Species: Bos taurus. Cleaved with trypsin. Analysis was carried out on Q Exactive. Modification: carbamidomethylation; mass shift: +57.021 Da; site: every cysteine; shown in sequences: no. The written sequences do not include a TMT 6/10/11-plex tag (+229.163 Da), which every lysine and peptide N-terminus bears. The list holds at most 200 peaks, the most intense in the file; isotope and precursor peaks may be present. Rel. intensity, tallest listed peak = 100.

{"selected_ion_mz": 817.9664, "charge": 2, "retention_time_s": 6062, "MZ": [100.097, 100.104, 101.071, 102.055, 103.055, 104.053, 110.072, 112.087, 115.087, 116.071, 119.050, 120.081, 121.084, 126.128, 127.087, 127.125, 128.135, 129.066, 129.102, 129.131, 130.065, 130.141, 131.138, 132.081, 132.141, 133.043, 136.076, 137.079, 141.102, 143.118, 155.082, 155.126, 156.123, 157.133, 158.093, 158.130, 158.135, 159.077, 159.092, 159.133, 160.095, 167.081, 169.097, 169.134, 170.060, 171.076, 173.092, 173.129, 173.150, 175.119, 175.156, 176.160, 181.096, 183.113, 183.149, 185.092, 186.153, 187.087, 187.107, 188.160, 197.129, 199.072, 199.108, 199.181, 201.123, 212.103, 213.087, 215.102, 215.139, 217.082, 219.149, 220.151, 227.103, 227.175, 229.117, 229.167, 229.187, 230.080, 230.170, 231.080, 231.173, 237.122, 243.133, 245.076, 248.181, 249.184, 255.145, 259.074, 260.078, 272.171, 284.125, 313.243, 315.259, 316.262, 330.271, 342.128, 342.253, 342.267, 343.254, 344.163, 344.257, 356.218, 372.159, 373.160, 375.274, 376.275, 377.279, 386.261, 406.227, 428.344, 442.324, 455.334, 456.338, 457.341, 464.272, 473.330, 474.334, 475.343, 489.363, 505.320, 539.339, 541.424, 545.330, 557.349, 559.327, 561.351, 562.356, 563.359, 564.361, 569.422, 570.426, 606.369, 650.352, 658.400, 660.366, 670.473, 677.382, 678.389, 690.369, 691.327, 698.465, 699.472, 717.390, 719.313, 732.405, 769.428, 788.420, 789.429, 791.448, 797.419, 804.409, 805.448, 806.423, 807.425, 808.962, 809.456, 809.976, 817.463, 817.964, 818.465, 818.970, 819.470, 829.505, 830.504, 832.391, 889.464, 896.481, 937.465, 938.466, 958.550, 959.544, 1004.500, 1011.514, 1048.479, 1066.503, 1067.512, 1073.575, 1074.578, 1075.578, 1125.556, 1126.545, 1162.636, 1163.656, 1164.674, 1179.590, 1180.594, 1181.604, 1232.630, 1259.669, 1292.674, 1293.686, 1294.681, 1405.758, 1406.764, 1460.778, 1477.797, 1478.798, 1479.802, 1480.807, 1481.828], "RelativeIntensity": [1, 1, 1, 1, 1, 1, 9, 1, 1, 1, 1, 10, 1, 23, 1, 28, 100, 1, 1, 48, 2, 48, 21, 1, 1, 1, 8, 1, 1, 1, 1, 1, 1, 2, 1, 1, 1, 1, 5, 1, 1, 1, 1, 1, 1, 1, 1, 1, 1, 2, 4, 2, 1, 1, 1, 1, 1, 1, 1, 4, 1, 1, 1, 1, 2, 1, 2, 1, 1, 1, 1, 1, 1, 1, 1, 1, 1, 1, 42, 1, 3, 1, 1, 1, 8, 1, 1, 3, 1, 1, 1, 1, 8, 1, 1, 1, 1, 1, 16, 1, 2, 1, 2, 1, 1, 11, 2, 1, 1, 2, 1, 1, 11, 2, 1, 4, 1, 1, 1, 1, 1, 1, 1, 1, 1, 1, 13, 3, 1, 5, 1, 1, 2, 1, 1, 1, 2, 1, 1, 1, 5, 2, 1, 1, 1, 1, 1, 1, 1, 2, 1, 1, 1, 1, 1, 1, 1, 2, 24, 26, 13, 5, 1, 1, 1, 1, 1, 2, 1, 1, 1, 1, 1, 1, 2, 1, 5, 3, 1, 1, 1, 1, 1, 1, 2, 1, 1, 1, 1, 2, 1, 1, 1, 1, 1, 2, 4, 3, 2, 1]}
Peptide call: LLIEMEDWK, high, 99%
PTMs: only the fixed ones | Molecular formula: C70[13C]8H125N13[15N]2O20S | Monoisotopic mass: 1633.9155 Da | Precursor mass error: +1.7 ppm | Cleavages seen: 8 of 8 | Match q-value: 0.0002 | Source protein: Fibrinogen beta chain (FGB, P02676) | Location: 317-325 | Taxon: Bos taurus | Residues the ladder does not order: none
Fragment ions: 128.135 is tag reporter | 129.131 is tag reporter | 130.141 is tag reporter | 230.170 is whole tag | 127.125 is tag reporter | 818.465 is precursor++ M+1 | 817.964 is precursor++ | 126.128 is tag reporter | 131.138 is tag reporter | 343.254 is b1 | 562.356 is y2 | 818.970 is precursor++ M+2 | 376.275 is y1 | 456.338 is b2 | 315.259 is a1 | 569.422 is b3 | 698.465 is b4 | 159.092 is immonium W | 819.470 is precursor++ M+3 | 1073.575 is b7 | 563.359 is y2 M+1 | 231.173 is whole tag M+1 | 1074.578 is b7 M+1 | 677.382 is y3 | 1066.503 is y6 | 457.341 is b2 M+1 | 937.465 is y5 | 344.257 is b1 M+1 | 1292.674 is y8 | 1179.590 is y7 | 428.344 is a2 | 377.279 is y1 M+1 | 699.472 is b4 M+1 | 806.423 is y4 | 829.505 is b5 | 958.550 is b6 | 1067.512 is y6 M+1 | 570.426 is b3 M+1 | 102.055 is immonium E | 1180.594 is y7 M+1 | 788.420 is y4-H2O | 1293.686 is y8 M+1 | 104.053 is immonium M | 541.424 is a3 | 938.466 is y5 M+1 | 316.262 is a1 M+1 | 809.456 is precursor-NH3++ | 132.141 is tag reporter M+1 | 678.389 is y3 M+1 | 1075.578 is b7 M+2 | 807.425 is y4 M+1 | 808.962 is precursor-H2O++ | 564.361 is y2 M+2 | 670.473 is a4 | 160.095 is immonium W M+1 | 545.330 is y2-NH3 | 1294.681 is y8 M+2 | 356.218 is int LIE | 830.504 is b5 M+1 | 1181.604 is y7 M+2 | 789.429 is y4-H2O M+1